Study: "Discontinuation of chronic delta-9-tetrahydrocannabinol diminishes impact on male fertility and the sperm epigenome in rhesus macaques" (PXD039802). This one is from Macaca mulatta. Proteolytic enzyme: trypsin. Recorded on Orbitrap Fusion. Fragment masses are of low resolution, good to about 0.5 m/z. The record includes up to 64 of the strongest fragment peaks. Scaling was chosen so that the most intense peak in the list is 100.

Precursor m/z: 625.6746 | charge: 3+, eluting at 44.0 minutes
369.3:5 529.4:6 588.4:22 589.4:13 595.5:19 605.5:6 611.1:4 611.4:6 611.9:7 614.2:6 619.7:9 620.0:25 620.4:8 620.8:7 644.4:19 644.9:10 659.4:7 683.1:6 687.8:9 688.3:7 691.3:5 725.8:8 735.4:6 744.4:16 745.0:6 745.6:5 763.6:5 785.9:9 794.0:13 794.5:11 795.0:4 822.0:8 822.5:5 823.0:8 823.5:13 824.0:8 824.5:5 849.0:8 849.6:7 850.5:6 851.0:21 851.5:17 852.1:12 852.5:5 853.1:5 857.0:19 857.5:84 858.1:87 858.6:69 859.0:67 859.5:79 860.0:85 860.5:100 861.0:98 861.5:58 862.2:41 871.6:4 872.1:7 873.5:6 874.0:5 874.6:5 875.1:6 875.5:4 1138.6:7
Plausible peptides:
1. [TMTpro]-K[TMTpro]C[Carbamidomethyl]C[Carbamidomethyl]TESLVNR (fair)
Marked peaks:
588.4: y5
1138.6: y9
644.4: b5 2+
687.8: b6 2+
744.4: b7 2+
794.0: b8 2+
851.0: b9 2+
620.0: p-H2O 3+